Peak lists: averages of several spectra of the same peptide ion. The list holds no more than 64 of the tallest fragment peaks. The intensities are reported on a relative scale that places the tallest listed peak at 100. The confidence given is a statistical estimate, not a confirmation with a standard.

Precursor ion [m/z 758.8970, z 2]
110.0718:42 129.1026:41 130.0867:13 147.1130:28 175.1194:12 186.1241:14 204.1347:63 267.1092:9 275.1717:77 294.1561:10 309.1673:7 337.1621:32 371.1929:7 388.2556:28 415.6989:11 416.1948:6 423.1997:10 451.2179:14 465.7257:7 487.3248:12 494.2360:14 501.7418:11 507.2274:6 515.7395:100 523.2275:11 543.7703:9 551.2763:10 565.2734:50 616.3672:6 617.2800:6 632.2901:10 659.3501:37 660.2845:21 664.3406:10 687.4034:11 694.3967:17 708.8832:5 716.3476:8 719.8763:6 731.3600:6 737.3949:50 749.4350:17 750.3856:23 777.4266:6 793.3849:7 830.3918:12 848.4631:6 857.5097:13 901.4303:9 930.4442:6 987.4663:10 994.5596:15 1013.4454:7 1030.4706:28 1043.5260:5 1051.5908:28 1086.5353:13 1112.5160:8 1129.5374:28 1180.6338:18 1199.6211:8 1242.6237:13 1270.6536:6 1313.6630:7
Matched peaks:
147.11 y1
204.13 y2
275.17 y3
388.26 y4
487.32 y5
616.37 y6
687.40 y7
857.51 y9
1051.59 y11
1180.63 y12
659.35 y13^2+
708.88 y14^2+
337.16 b3
523.23 b5
660.28 b6
830.39 b8
415.70 b8^2+
901.43 b9
451.22 b9^2+
1030.47 b10
515.74 b10^2+
1129.54 b11
565.27 b11^2+
1242.62 b12
1313.66 b13
129.10 y1-H2O
130.09 y1-NH3
186.12 y2-H2O
309.17 a3
632.29 a6
750.39 parent-NH3^2+
267.11 int HE
294.16 int GHV
371.19 int VAAE
423.20 int VHEG
110.07 imm. H
416.19 b8^2+ iso1
Interpretation: [+43.0058]-GVHEGHVAAEVIAGK - confident, 99%
Modifications: carbamylation on the N-terminus
Calculated mass: 1515.7794 Da
Intensity explained: 75%
Bond coverage: 13 of 14
Organism: Escherichia coli
Order taken from the database: V7-A8

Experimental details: The sample was prepared from Escherichia coli. The technique used to fragment the peptides was HCD.